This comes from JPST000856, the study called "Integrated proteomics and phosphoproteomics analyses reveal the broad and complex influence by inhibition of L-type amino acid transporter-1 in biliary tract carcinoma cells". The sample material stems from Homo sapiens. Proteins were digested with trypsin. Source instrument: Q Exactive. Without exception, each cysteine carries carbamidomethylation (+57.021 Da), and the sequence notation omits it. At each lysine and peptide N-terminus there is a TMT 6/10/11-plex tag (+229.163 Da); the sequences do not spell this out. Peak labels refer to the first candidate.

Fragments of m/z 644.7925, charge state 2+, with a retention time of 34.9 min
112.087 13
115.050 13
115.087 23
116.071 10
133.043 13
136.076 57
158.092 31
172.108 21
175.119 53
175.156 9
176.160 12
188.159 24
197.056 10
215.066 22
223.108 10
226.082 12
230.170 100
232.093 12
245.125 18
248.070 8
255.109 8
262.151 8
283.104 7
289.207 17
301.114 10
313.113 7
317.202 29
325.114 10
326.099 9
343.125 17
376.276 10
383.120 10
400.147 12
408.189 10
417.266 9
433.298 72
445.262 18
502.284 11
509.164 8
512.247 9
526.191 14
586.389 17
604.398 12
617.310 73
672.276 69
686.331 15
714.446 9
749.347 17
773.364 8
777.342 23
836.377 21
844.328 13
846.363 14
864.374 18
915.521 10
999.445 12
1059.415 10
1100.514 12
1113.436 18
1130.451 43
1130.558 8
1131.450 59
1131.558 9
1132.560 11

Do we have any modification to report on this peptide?
No, none to report.

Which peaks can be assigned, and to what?
230.17 -> intact tag, 617.31 -> b4, 672.28 -> y5, 136.08 -> Imm-Y, 175.12 -> y1, 158.09 -> y1-NH3, 317.20 -> b1, 777.34 -> b5, 836.38 -> a6, 864.37 -> b6, 445.26 -> b2, 245.13 -> y2-NH3, 289.21 -> a1, 749.35 -> a5, 846.36 -> b6-H2O, 133.04 -> Imm-C(cam), 112.09 -> Imm-R-NH3, 844.33 -> y7, 502.28 -> b3, 301.11 -> int(QGD), 408.19 -> y3-NH3, 417.27 -> a2, 512.25 -> y4, 262.15 -> y2

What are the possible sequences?
SQGDCSYSR (confidence 99%)

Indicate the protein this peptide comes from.
DnaJ homolog subfamily C member 30, mitochondrial (DNAJC30, Q96LL9), residues 39 to 47.

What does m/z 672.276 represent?
m/z 672.276 represents y5, namely the last 5 residues (CSYSR), charge 1+.